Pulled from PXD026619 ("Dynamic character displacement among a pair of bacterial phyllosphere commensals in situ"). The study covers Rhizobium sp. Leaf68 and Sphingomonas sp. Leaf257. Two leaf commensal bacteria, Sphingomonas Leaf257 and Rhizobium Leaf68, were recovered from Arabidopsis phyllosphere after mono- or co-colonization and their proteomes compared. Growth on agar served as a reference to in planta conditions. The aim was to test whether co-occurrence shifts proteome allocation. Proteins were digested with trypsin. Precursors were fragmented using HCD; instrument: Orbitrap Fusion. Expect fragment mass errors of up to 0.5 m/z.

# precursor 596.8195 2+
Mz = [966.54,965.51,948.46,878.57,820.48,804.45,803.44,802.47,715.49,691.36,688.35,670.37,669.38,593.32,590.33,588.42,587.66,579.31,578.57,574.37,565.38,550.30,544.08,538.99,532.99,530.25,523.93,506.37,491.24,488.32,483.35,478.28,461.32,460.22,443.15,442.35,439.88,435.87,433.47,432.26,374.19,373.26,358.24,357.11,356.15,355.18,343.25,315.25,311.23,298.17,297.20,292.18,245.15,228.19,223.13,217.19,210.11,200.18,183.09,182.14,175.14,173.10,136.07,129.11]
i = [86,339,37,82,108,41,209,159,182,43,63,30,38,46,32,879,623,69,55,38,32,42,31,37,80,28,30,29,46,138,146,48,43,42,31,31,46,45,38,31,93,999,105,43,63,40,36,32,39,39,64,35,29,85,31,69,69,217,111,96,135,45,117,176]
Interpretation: QVSYKVDPTR - 99%
Modifications: none
Formula: C52H85N15O17
Mass error: -0.3 ppm
Backbone bonds with an ion: 7 of 9
From protein: DNA-directed RNA polymerase subunit alpha (rpoA, A0ABU5LQ60)
Assigned peaks: 136.07 imm(Y), 175.14 y(1), 200.18 a(2), 210.11 b(2)-H2O, 228.19 b(2), 297.20 b(3)-H2O, 315.25 b(3), 355.18 y(3)-H2O, 356.15 y(3)-NH3, 358.24 y(6)^2, 373.26 y(3), 374.19 y(3) iso1, 439.88 y(7)^2, 460.22 b(4)-H2O, 461.32 b(4)-NH3, 478.28 b(4), 483.35 y(8)^2, 488.32 y(4), 532.99 y(9)^2, 587.66 precursor-H2O^2, 688.35 b(6)-NH3, 715.49 y(6), 802.47 b(7)-H2O, 803.44 b(7)-NH3, 804.45 b(7)-NH3 iso1, 820.48 b(7), 878.57 y(7), 948.46 y(8)-NH3, 965.51 y(8), 966.54 y(8) iso1